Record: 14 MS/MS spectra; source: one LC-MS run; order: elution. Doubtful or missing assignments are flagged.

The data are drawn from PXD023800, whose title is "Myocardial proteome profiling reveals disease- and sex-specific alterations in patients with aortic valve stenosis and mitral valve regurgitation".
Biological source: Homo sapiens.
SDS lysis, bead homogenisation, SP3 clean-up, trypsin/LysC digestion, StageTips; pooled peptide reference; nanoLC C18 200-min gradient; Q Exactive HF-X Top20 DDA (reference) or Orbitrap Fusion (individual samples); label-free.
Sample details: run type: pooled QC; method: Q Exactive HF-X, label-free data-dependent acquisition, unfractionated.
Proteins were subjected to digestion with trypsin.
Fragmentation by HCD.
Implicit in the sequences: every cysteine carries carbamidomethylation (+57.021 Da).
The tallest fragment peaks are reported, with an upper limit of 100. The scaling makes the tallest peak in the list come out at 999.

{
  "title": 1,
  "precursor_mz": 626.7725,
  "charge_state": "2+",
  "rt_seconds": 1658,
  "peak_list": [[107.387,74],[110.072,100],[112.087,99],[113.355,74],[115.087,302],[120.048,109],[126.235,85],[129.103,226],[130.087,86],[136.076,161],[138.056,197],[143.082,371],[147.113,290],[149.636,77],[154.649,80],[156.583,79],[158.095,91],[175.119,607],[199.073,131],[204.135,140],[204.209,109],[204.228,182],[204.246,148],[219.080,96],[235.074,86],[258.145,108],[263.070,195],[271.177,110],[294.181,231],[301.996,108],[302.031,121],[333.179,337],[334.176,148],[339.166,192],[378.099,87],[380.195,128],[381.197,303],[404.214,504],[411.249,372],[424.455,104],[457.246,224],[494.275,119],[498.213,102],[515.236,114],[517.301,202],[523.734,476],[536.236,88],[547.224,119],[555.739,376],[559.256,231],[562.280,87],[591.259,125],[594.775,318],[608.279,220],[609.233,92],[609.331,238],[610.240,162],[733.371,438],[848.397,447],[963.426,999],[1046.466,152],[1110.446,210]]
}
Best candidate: AAM(ox)DN(deam)SEIAGEK (prob. 99%)
Modified residues: oxidation on M3 and deamidation on N5
Calculated mass: 1251.5289 Da
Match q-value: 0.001
Taxon: Homo sapiens
Peak labels: 115.087 (a2), 129.103 (y1-H2O), 130.087 (y1-NH3), 143.082 (b2), 147.113 (y1), 258.145 (y2-H2O), 333.179 (y3), 378.099 (int M(ox)DN(deam)), 404.214 (y4), 517.301 (y5), 523.734 (y10-CH4SO 2+), 547.224 (y10-NH3 2+), 555.739 (y10 2+), 559.256 (y11-CH4SO 2+), 591.259 (y11 2+), 594.775 (precursor-CH4SO 2+), 733.371 (y7), 848.397 (y8), 963.426 (y9), 1046.466 (y10-CH4SO), 1110.446 (y10)

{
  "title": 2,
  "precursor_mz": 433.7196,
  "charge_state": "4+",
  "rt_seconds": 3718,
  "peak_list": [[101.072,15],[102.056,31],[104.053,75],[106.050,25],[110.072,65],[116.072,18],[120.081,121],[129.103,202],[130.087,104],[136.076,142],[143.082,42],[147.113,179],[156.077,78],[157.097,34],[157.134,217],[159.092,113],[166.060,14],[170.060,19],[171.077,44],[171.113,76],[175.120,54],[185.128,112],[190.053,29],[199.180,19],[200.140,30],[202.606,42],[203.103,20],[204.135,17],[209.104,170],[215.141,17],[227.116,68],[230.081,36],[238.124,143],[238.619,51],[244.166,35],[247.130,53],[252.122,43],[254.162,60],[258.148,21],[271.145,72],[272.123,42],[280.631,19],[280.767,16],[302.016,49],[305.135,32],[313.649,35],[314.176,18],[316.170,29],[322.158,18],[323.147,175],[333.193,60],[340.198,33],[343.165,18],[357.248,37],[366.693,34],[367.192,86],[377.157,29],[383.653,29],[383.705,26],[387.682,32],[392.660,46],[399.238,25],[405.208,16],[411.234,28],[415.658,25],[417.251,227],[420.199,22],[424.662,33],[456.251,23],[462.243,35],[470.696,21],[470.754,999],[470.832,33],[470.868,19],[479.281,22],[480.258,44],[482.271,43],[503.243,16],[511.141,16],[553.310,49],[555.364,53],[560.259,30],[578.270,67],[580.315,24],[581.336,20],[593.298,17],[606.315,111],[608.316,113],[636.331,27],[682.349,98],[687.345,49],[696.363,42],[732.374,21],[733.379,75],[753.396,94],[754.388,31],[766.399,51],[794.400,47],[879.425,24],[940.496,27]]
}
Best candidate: AHNPTGVDPRPEQWK (prob. 99%)
Modified residues: none
Calculated mass: 1730.8489 Da
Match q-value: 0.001
Taxon: Homo sapiens
Peak labels: 101.072 (immonium Q), 102.056 (immonium E), 110.072 (immonium H), 129.103 (y1-H2O), 130.087 (y1-NH3), 147.113 (y1), 159.092 (immonium W), 209.104 (b2), 252.122 (b5-H2O 2+), 258.148 (int TGV), 272.123 (int GVD), 280.631 (b6-H2O 2+), 305.135 (b3-H2O), 314.176 (y7 3+), 316.170 (y2-NH3), 323.147 (b3), 333.193 (y2), 387.682 (b8-H2O 2+), 420.199 (b4), 462.243 (y7-NH3 2+), 470.754 (y7 2+), 480.258 (int PRPE), 560.259 (b6-H2O), 578.270 (b6), 606.315 (y10 2+), 608.316 (int PRPEQ), 687.345 (y5), 696.363 (y12-H2O 2+), 794.400 (int PRPEQW), 940.496 (y7)

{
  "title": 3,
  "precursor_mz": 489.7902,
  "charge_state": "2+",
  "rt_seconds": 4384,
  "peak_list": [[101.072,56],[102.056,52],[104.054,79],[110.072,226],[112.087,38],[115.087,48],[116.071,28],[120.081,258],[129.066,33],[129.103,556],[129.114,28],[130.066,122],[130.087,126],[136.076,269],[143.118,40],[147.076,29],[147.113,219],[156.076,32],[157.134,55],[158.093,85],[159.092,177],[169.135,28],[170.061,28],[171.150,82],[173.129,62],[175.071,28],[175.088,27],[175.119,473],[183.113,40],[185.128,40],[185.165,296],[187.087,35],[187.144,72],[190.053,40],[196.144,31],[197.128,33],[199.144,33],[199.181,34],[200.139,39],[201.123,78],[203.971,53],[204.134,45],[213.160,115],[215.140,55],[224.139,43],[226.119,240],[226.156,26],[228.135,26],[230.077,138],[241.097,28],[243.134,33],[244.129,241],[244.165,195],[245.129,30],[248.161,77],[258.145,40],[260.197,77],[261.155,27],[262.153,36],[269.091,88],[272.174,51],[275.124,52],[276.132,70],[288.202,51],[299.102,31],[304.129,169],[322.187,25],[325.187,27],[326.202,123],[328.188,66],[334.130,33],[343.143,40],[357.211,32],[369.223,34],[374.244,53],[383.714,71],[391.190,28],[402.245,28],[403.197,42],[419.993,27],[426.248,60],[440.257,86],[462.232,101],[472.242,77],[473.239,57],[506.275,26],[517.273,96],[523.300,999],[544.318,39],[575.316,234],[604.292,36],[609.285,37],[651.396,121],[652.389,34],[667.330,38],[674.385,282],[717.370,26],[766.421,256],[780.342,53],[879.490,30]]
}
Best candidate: VLDKPGPPR (prob. 99%)
Modified residues: none
Calculated mass: 977.5658 Da
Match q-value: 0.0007
Taxon: Homo sapiens
Peak labels: 112.087 (immonium R-NH3), 129.114 (immonium R), 158.093 (y1-NH3), 175.119 (y1), 185.165 (a2), 213.160 (b2), 262.153 (y5 2+), 272.174 (y2), 326.202 (y6 2+), 328.188 (b3), 357.211 (int LDK), 369.223 (y3), 383.714 (y7 2+), 426.248 (y4), 440.257 (y8 2+), 506.275 (y5-NH3), 523.300 (y5), 651.396 (y6), 766.421 (y7)

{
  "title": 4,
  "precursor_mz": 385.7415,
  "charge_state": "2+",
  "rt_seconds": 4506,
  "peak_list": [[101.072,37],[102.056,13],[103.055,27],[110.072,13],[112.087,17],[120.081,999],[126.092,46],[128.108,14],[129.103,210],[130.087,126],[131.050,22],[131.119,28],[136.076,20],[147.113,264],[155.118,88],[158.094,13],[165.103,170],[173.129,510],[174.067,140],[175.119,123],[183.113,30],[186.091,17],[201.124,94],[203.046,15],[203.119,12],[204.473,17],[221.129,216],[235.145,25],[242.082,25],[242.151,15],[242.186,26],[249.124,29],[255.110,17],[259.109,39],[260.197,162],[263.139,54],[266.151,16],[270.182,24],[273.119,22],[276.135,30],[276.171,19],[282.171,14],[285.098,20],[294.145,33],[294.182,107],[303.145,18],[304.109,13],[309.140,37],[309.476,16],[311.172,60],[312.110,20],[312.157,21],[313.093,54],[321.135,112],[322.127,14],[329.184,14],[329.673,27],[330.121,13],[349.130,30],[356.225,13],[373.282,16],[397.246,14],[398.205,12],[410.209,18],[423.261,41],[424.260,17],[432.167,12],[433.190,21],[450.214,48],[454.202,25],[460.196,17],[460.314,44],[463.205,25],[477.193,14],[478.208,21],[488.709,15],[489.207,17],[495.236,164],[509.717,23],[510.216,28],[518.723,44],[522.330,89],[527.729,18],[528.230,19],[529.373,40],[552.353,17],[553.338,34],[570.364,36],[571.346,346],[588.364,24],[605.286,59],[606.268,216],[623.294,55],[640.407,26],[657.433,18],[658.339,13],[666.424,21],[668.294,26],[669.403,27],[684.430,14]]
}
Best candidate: S(-h2o)LQSLLK (prob. 75%); or SLQS(-h2o)LLK (prob. 5%)
The doubt is over which residue is modified.
Peak labels for the leading candidate: 101.072 (immonium Q), 129.103 (y1-H2O), 130.087 (y1-NH3), 147.113 (y1), 155.118 (a2), 165.103 (b2-H2O), 183.113 (b2), 242.186 (y2-H2O), 260.197 (y2), 294.145 (b3-NH3), 311.172 (b3), 329.184 (int LQS), 373.282 (y3), 398.205 (b4), 460.314 (y4), 570.364 (y5-H2O), 571.346 (y5-NH3), 684.430 (y6-NH3)

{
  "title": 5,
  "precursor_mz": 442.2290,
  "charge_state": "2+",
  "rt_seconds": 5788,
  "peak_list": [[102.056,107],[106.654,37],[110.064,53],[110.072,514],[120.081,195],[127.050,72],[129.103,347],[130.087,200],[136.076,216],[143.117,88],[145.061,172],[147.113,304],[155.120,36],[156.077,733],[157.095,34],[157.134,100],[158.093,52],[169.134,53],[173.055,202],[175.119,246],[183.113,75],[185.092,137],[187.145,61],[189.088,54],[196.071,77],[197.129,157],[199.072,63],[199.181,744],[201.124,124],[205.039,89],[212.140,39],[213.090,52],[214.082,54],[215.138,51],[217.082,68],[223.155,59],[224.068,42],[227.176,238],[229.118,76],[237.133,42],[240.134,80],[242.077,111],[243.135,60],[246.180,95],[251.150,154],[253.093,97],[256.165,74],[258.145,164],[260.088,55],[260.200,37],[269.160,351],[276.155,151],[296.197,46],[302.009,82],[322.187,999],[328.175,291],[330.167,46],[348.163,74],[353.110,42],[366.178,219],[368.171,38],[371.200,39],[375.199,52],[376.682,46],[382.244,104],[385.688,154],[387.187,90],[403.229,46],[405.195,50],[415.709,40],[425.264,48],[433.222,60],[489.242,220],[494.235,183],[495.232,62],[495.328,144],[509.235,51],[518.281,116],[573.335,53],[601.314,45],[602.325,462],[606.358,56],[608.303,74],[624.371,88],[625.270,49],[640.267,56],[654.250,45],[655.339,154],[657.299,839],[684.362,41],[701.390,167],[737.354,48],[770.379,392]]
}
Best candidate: LDHLEEK (prob. 99%)
Modified residues: none
Calculated mass: 882.4447 Da
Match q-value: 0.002
Peak labels: 102.056 (immonium E), 110.072 (immonium H), 129.103 (y1-H2O), 130.087 (y1-NH3), 147.113 (y1), 201.124 (a2), 229.118 (b2), 240.134 (b4 2+), 258.145 (y2-H2O), 276.155 (y2), 328.175 (y5 2+), 348.163 (b3-H2O), 366.178 (b3), 376.682 (y6-H2O 2+), 385.688 (y6 2+), 387.187 (y3-H2O), 405.195 (y3), 433.222 (precursor-H2O 2+), 509.235 (int HLEE), 518.281 (y4), 608.303 (b5), 655.339 (y5), 737.354 (b6), 770.379 (y6)

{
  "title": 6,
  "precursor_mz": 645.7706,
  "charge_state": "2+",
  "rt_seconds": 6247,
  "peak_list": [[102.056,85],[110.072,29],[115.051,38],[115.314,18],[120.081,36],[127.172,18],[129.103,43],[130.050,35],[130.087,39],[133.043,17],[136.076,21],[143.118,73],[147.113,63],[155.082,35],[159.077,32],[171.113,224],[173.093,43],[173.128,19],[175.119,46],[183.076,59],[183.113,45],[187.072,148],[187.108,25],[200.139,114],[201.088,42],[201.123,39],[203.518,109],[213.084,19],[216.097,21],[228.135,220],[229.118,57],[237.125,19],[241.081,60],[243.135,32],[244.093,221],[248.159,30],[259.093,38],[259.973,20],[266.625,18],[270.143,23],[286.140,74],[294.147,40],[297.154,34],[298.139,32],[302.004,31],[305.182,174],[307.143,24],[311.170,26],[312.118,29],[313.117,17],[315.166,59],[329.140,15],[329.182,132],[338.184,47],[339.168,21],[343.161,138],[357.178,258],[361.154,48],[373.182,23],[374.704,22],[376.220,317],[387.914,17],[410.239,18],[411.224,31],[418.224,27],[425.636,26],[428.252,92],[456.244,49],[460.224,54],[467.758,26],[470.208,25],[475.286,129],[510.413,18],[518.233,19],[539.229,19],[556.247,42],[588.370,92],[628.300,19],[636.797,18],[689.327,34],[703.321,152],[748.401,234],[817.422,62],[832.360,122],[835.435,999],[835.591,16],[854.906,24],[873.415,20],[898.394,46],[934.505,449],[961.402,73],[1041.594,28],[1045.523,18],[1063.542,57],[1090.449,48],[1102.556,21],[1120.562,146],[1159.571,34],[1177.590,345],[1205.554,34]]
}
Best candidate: EAEEEFW(diox)YR (prob. 40%)
Peak labels: 102.056 (a1), 120.081 (immonium F), 136.076 (immonium Y), 173.093 (a2), 175.119 (y1), 183.076 (b2-H2O), 201.088 (b2), 312.118 (b3-H2O), 338.184 (y2), 539.229 (y3-NH3), 556.247 (y3), 703.321 (y4), 832.360 (y5), 961.402 (y6), 1090.449 (y7)

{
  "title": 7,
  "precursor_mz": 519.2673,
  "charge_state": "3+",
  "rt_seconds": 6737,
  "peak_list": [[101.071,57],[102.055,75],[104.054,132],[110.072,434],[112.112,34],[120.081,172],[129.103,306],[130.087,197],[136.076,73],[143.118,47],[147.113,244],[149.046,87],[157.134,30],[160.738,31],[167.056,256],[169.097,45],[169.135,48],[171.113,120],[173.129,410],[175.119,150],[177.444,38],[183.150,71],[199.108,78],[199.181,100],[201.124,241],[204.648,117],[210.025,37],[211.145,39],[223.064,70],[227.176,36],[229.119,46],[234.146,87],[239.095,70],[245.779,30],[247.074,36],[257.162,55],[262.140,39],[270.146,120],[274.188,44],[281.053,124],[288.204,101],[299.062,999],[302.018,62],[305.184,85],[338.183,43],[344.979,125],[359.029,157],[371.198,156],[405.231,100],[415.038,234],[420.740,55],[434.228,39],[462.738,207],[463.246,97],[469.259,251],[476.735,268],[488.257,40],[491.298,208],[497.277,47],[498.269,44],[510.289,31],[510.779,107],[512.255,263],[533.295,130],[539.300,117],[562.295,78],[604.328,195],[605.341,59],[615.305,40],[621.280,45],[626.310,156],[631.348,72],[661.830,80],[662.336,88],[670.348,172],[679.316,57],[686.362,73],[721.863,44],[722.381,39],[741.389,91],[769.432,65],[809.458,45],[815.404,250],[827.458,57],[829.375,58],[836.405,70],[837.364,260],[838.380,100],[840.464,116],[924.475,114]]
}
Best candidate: IGRPDFEHAVEASK (prob. 99%)
Modified residues: none
Calculated mass: 1554.7791 Da
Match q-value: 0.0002
Taxon: Homo sapiens
Peak labels: 102.055 (immonium E), 110.072 (immonium H), 120.081 (immonium F), 129.103 (y1-H2O), 130.087 (y1-NH3), 143.118 (a2), 147.113 (y1), 171.113 (b2), 234.146 (y2), 270.146 (b5 2+), 305.184 (y3), 371.198 (y7 2+), 434.228 (y4), 476.735 (b8 2+), 512.255 (b9 2+), 533.295 (y5), 539.300 (b5), 604.328 (y6), 615.305 (y11 2+), 626.310 (b11 2+), 661.830 (b12 2+), 662.336 (b12 2+ isotope), 686.362 (b6), 721.863 (y13 2+), 741.389 (y7), 815.404 (b7)

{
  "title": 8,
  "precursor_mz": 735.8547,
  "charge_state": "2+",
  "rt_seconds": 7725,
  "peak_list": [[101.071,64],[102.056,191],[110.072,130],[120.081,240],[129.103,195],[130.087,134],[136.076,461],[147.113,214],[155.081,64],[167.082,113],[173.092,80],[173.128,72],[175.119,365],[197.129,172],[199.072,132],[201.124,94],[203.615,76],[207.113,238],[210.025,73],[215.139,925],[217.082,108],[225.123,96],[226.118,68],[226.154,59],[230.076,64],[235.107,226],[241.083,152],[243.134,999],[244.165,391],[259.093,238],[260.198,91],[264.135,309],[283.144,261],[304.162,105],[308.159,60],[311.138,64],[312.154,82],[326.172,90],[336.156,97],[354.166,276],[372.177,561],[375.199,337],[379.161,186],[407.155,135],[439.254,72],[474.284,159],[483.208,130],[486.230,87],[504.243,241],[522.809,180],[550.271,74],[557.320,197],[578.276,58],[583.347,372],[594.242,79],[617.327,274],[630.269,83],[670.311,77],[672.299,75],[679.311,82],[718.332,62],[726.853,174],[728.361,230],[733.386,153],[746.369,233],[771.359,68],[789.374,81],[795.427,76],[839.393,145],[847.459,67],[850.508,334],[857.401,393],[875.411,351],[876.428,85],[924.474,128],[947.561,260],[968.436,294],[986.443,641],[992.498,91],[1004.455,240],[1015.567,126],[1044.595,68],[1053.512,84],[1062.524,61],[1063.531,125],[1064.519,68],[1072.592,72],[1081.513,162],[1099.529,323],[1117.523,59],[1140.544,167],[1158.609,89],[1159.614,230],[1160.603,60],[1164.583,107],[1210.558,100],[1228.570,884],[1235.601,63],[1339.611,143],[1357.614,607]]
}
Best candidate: IEELEE(-h2o)EIEAER (prob. 30%); or IEELE(-h2o)EEIEAER (prob. 25%); or IEELE(-h2o)EELEAER (prob. 25%); or IEELEEE(-h2o)IEAER (prob. 5%)
Peak labels for the leading candidate: 102.056 (immonium E), 175.119 (y1), 215.139 (a2), 225.123 (b2-H2O), 241.083 (int EE(-h2o)), 243.134 (b2), 259.093 (int EE), 304.162 (y2), 354.166 (b3-H2O), 372.177 (b3), 375.199 (y3), 483.208 (int ELEE(-h2o)), 486.230 (y4-H2O), 504.243 (y4), 550.271 (y9 2+), 617.327 (y5), 670.311 (y11-H2O 2+), 679.311 (y11 2+), 726.853 (precursor-H2O 2+), 728.361 (y6-H2O), 746.369 (y6), 839.393 (y7-H2O), 857.401 (y7), 968.436 (y8-H2O), 986.443 (y8), 1081.513 (y9-H2O), 1099.529 (y9), 1210.558 (y10-H2O), 1228.570 (y10), 1339.611 (y11-H2O), 1357.614 (y11)

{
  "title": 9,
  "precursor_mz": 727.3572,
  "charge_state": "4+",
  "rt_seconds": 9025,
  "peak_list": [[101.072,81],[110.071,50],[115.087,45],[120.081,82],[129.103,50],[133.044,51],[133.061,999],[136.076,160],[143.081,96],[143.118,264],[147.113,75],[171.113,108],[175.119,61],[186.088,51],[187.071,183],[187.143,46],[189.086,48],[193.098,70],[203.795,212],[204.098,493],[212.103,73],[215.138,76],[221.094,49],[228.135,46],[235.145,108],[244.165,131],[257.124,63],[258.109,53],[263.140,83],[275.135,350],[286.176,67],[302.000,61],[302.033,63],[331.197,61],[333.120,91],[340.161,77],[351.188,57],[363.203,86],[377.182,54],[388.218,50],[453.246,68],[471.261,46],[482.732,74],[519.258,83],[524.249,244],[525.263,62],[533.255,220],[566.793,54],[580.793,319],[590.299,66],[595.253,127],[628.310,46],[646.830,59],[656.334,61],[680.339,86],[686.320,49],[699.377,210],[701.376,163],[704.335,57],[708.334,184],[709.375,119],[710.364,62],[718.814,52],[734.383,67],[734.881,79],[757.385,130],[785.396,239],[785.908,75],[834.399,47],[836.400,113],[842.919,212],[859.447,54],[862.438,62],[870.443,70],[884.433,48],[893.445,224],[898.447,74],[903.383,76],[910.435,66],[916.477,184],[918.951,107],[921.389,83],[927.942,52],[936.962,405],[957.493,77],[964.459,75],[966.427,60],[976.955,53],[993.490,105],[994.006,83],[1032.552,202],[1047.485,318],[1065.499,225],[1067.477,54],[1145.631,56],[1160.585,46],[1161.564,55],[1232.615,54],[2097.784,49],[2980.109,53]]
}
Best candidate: GIGYGQGAGCLSTDTGEHLGLQFQQSPK (prob. 90%)
Modified residues: only the fixed ones
Calculated mass: 2905.3665 Da
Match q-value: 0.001
Taxon: Homo sapiens
Peak labels: 101.072 (immonium Q), 110.071 (immonium H), 120.081 (immonium F), 129.103 (y1-H2O), 133.044 (immonium C(cam)), 136.076 (immonium Y), 143.118 (a2), 147.113 (y1), 171.113 (b2), 186.088 (int GAG), 228.135 (b3), 244.165 (y2), 257.124 (int QGA), 331.197 (y3), 686.320 (b8-H2O), 704.335 (b8), 734.383 (y6), 734.881 (y13 2+), 785.396 (y14 2+), 834.399 (y15-NH3 2+), 842.919 (y15 2+), 862.438 (y7), 884.433 (y16-H2O 2+), 893.445 (y16 2+), 903.383 (b10-H2O), 921.389 (b10), 927.942 (y17-H2O 2+), 936.962 (y17 2+), 966.427 (b20 2+), 993.490 (y18 2+), 1032.552 (y9), 1145.631 (y10)

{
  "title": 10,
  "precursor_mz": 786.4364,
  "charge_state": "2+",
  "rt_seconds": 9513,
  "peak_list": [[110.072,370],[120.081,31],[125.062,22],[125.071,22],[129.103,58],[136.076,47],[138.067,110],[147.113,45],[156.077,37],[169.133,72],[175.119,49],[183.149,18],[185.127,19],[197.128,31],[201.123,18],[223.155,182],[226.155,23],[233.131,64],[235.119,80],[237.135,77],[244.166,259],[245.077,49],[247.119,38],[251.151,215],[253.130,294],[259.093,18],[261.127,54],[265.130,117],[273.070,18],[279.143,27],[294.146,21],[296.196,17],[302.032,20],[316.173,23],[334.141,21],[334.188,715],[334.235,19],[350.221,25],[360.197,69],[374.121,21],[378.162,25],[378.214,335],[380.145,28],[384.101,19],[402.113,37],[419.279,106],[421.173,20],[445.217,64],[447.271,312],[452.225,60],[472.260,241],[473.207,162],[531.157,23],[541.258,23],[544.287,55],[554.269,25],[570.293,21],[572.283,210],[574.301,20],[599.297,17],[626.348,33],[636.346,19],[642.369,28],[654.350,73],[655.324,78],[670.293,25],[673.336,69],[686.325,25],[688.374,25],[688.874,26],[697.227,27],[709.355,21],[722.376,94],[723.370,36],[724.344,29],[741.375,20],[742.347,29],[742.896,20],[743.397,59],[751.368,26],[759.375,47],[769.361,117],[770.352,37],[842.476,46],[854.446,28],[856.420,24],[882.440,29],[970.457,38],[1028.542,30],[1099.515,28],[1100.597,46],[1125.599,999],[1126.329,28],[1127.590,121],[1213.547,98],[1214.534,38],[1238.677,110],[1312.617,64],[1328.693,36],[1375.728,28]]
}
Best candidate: PVHIPADVTGLPMPK (prob. 99%)
Modified residues: none
Calculated mass: 1570.8541 Da
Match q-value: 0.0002
Taxon: Homo sapiens
Peak labels: 110.072 (immonium H), 129.103 (y1-H2O), 147.113 (y1), 169.133 (a2), 197.128 (b2), 201.123 (int VT), 223.155 (int HI-CO), 226.155 (y2-H2O), 237.135 (int VH), 244.166 (y2), 251.151 (int HI), 316.173 (b3-H2O), 334.188 (b3), 350.221 (int VHI), 419.279 (a4), 447.271 (b4), 472.260 (y4), 541.258 (int PADVTG), 642.369 (y6), 688.374 (y13 2+), 688.874 (y13 2+ isotope), 842.476 (y8), 1028.542 (y10), 1100.597 (b11), 1125.599 (y11), 1238.677 (y12), 1328.693 (b13), 1375.728 (y13)

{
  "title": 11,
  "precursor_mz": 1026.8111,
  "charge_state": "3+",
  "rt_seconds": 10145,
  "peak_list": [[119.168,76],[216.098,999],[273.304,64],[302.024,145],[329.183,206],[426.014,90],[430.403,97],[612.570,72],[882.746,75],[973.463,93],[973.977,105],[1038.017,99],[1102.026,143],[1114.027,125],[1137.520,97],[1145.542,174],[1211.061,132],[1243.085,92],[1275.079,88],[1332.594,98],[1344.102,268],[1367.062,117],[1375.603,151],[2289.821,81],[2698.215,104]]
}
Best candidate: TNISDEESEQATEM(ox)LVHNAQNLM(ox)QSVK (prob. 35%)
Peak labels: 216.098 (b2), 329.183 (b3), 973.463 (y17 2+), 1102.026 (y19 2+), 1145.542 (y20 2+), 1375.603 (y24 2+)

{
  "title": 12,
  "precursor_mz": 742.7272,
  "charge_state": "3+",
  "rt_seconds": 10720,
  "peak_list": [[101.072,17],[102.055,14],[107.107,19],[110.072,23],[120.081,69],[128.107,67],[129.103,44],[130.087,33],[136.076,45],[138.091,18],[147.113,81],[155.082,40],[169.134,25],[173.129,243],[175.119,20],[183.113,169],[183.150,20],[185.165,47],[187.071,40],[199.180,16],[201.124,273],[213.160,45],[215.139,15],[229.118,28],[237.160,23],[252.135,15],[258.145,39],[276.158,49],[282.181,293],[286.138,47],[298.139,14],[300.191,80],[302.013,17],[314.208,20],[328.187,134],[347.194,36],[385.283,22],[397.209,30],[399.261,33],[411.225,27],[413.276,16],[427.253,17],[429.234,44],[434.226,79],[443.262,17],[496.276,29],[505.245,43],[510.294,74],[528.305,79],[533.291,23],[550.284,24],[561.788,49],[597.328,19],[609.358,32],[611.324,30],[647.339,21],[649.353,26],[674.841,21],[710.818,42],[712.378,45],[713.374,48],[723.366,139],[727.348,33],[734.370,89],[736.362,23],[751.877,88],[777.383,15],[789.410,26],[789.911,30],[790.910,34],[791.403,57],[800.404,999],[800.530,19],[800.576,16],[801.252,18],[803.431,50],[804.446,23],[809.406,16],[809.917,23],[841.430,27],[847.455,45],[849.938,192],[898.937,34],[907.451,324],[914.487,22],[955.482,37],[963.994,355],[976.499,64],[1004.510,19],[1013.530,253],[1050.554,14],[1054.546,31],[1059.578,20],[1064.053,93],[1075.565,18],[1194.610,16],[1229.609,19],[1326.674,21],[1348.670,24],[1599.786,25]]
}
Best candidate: unknown

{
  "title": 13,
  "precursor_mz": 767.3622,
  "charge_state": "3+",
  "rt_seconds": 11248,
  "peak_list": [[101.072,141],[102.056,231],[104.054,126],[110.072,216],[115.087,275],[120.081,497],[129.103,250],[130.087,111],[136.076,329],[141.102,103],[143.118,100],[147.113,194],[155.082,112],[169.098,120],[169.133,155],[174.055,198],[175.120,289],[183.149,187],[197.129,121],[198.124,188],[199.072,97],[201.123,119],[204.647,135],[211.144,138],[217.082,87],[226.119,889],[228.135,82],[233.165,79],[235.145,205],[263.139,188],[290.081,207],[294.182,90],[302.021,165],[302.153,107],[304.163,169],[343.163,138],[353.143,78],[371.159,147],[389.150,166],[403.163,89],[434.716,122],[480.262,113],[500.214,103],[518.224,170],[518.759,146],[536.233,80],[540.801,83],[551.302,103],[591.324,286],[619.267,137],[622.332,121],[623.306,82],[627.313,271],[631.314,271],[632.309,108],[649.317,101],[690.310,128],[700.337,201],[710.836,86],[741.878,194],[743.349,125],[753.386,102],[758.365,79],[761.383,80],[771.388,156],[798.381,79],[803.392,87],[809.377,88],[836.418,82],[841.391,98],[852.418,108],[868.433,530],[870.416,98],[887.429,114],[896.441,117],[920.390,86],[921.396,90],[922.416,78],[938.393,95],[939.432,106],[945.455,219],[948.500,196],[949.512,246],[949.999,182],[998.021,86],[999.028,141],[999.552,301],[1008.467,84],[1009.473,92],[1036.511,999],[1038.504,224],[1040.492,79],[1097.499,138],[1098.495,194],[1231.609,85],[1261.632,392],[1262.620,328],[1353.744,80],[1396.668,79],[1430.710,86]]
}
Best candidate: ESATFLCEVPQPSTEAAWFK via the M+2 peak (prob. 95%)
Modified residues: only the fixed ones
Calculated mass: 2297.0674 Da
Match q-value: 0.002
Taxon: Homo sapiens
Peak labels: 101.072 (immonium Q), 102.056 (a1), 120.081 (immonium F), 129.103 (y1-H2O), 130.087 (y1-NH3), 147.113 (y1), 199.072 (b2-H2O), 217.082 (b2), 294.182 (y2), 371.159 (b4-H2O), 389.150 (int CEV), 403.163 (int LCE), 480.262 (y3), 518.224 (b5-H2O), 518.759 (y9 2+), 536.233 (b5), 551.302 (y4), 622.332 (y5), 631.314 (y11 2+), 649.317 (b6), 852.418 (y7), 920.390 (b8-H2O), 921.396 (b8-H2O isotope), 938.393 (b8), 1036.511 (y9), 1261.632 (y11)

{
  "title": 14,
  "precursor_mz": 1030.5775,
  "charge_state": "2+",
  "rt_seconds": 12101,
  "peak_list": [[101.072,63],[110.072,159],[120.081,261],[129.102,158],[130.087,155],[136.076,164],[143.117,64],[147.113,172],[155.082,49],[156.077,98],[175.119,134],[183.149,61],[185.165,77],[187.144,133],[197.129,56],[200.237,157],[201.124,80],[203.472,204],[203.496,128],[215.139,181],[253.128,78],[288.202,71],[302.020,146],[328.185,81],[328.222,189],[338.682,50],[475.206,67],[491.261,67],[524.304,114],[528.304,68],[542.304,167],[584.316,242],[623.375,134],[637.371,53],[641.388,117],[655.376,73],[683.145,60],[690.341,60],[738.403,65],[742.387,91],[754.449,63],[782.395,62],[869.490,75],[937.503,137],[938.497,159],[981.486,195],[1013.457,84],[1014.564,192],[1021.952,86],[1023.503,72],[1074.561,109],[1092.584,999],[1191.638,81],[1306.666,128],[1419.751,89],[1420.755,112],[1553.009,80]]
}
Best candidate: TIIVDVLDVPGPVGTPFLAH (prob. 99%)
Modified residues: none
Calculated mass: 2059.1354 Da
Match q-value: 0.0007
Taxon: Homo sapiens
Peak labels: 110.072 (immonium H), 120.081 (immonium F), 155.082 (int PG), 156.077 (y1), 187.144 (a2), 197.129 (b2-H2O), 215.139 (b2), 328.185 (int IVD), 328.222 (b3), 524.304 (b5-H2O), 584.316 (y5), 623.375 (b6-H2O), 641.388 (b6), 742.387 (y7), 869.490 (b8), 938.497 (y9), 1074.561 (y11-H2O), 1092.584 (y11), 1191.638 (y12), 1306.666 (y13), 1419.751 (y14), 1420.755 (y14 isotope)